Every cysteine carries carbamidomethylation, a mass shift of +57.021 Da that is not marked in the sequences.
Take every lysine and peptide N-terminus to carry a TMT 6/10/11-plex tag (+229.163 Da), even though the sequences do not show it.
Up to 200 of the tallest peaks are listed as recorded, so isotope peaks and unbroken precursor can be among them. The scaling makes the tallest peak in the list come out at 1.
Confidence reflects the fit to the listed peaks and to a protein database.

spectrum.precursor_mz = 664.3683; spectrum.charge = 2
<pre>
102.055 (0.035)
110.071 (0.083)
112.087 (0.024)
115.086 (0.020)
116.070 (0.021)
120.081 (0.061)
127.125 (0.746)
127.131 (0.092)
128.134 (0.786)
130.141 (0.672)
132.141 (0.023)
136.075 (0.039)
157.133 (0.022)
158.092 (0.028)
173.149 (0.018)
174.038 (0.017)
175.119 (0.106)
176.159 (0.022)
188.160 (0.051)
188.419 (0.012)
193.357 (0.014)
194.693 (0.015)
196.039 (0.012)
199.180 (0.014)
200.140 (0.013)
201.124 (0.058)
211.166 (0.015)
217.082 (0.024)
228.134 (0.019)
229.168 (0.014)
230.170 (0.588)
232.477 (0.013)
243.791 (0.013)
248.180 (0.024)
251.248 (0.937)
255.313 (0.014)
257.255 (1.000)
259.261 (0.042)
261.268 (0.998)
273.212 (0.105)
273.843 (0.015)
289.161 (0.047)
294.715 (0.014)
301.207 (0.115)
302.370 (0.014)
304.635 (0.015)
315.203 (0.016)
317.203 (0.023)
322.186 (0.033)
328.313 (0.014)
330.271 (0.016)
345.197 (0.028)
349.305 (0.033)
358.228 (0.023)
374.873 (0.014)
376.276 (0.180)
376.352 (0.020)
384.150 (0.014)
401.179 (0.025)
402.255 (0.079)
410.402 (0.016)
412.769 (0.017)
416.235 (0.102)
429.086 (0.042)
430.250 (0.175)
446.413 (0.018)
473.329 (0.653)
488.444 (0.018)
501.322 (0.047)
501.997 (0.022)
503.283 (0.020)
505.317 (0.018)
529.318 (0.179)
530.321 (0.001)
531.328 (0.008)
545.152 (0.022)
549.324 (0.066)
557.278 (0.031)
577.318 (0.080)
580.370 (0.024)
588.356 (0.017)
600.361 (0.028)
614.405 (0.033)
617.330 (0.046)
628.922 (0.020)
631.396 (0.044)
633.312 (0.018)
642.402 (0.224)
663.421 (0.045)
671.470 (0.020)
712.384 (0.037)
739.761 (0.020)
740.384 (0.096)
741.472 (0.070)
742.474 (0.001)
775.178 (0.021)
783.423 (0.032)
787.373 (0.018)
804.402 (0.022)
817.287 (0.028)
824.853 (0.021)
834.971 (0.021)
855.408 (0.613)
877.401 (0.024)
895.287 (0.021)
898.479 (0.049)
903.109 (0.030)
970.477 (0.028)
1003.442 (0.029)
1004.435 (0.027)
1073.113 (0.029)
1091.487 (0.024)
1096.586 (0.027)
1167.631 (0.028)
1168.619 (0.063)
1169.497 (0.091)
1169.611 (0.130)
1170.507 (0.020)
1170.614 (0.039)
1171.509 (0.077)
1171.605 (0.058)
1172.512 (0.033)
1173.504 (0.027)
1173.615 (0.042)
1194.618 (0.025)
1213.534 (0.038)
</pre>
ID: AEFYDPK
Confidence in the match: highly likely
PTMs: only the fixed ones | Molecular formula: C57[13C]8H96N10[15N]2O17 | Calculated monoisotopic mass: 1326.7225 Da | Error: -0.4 ppm | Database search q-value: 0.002 | Neutral mass: 1326.722 Da | Order taken from the database: none
Peaks accounted for:
m/z 128.134: reporter ion
m/z 127.125: reporter ion
m/z 130.141: reporter ion
m/z 473.329: y2
m/z 855.408: b5
m/z 230.170: whole tag
m/z 376.276: y1
m/z 430.250: b2
m/z 301.207: b1
m/z 273.212: a1
m/z 740.384: b4
m/z 127.131: reporter ion
m/z 577.318: b3
m/z 402.255: a2
m/z 549.324: a3
m/z 120.081: imm F
m/z 898.479: y5
m/z 136.075: imm Y
m/z 712.384: a4
m/z 102.055: imm E
m/z 588.356: y3

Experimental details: Species sampled: Mytilus galloprovincialis. Sample details: run type: fraction series; material: gills; mixed conditions: control, solvent control (acetone) and TDCPP 10 µg/L at 7 and 28 days; extract: high pH reversed-phase peptide fraction; fraction: fraction 4. Digestion protease: trypsin. Measured on LTQ Orbitrap Elite.